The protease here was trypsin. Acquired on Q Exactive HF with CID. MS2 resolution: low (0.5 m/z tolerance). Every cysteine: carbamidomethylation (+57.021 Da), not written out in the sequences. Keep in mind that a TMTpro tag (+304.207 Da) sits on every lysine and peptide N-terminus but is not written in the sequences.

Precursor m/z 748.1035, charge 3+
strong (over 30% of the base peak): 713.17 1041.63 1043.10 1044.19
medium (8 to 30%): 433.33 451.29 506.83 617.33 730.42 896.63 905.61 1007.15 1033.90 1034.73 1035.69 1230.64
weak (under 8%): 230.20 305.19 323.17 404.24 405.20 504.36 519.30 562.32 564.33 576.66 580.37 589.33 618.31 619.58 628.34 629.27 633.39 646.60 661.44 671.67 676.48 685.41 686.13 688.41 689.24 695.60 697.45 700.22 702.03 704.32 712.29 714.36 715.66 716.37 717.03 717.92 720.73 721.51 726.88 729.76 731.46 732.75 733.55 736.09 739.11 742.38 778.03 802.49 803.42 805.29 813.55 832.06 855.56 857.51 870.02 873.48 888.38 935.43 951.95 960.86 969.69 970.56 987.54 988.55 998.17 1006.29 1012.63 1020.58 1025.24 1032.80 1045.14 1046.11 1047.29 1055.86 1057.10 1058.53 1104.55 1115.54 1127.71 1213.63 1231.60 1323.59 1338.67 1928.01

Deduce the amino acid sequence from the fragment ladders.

Precursor: m/z 748.1035; charge: 3+; neutral mass: 2241.289 Da.

The y ladder begins at 19.018 (water plus a proton) and is read from the C-terminus:
y1 451.29: +432.27 = K(+304.21)
y2 580.37: +129.08 = E
y3 1012.63: +432.26 = K(+304.21)
From: last y ion; to: whole peptide (MH+); difference: 1229.67 = a stretch of undetermined residues

b ions, from the N-terminus, starting at a proton (1.007):
b2 504.36: +503.35 = tentatively A + Q, after taking off the terminal +304.21, order unknown
b3 617.33: +112.97 = L/I
b4 688.41: +71.08 = A
b5 802.49: +114.08 = N
b6 873.48: +70.99 = A
b7 987.54: +114.06 = N
b9 1230.64: +243.10 = tentatively D + Q, or E + N, or G + W, or R + S, order unknown
Subtract the last b ion from the whole peptide (MH+, less water): 993.65 = a stretch of undetermined residues

From these steps alone: <gap 503.35>LANAN<gap 243.10>KEK. Read L as L or I.

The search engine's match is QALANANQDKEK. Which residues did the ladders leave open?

- (+304.21)-QA: calculated 503.303, observed 503.35
- QD: calculated 243.086, observed 243.10
Calculated mass 2241.290 Da; observed 2241.289 Da.

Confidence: very strong, 99%
Fragment matches: [(451.29, "y1"), (580.37, "y2"), (1012.63, "y3"), (506.83, "y3²⁺"), (564.33, "y4²⁺"), (628.34, "y5²⁺"), (685.41, "y6²⁺"), (778.03, "y8²⁺"), (813.55, "y9²⁺"), (870.02, "y10²⁺"), (905.61, "y11²⁺"), (504.36, "b2"), (617.33, "b3"), (688.41, "b4"), (802.49, "b5"), (873.48, "b6"), (987.54, "b7"), (1230.64, "b9"), (832.06, "b10²⁺"), (562.32, "y2-H2O"), (855.56, "b6-H2O"), (433.33, "b1 or y1-H2O"), (896.63, "b11²⁺ or y11-H2O²⁺"), (618.31, "b3 iso1"), (689.24, "b4 iso1"), (803.42, "b5 iso1"), (988.55, "b7 iso1"), (1231.60, "b9 iso1")]